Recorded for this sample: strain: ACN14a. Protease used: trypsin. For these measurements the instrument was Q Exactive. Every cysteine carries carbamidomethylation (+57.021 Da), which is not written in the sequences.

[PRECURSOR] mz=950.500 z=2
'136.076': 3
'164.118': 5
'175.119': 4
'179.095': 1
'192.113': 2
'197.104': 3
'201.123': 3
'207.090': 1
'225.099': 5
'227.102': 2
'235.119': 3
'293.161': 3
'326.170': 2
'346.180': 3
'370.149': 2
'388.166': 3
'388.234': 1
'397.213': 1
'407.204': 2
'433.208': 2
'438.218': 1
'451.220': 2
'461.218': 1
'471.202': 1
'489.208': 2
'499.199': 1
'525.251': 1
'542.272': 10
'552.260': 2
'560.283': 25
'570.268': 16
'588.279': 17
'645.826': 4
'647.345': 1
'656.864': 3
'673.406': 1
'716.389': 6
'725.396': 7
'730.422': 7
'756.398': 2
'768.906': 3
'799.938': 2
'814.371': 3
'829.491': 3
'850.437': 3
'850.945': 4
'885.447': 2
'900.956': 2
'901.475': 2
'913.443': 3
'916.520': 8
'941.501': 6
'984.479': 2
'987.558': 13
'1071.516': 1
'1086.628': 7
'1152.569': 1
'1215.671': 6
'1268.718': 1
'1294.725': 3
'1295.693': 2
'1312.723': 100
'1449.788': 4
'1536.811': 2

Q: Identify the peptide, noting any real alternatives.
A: VTYSHPEVASVGLTAAAAR
Confidence: 0.99
Also possible: none close

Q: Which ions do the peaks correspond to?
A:
136.08,imm Y
175.12,y1
197.10,internal-SH-CO
201.12,b2
225.10,internal-SH
227.10,internal-PE
235.12,internal-HP
326.17,internal-PEV
346.18,b3-H2O
388.23,y4
433.21,b4-H2O
451.22,b4
489.21,internal-TYSH
560.28,a5
570.27,b5-H2O
588.28,b5
656.86,y14 2+
673.41,y7
716.39,y15-H2O 2+
725.40,y15 2+
730.42,y8
768.91,y16 2+
814.37,b7
829.49,y9
850.44,y17 2+
850.95,y17 2+ 13C
885.45,a8
900.96,y18 2+
913.44,b8
916.52,y10
941.50,precursor-H2O 2+
984.48,b9
987.56,y11
1071.52,b10
1086.63,y12
1152.57,b11-H2O
1215.67,y13
1294.73,y14-H2O
1295.69,y14-NH3
1312.72,y14
1449.79,y15
1536.81,y16

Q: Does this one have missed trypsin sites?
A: None.

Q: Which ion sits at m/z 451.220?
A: That's b4 at m/z 451.220, in other words the first 4 residues (VTYS), charge 1+.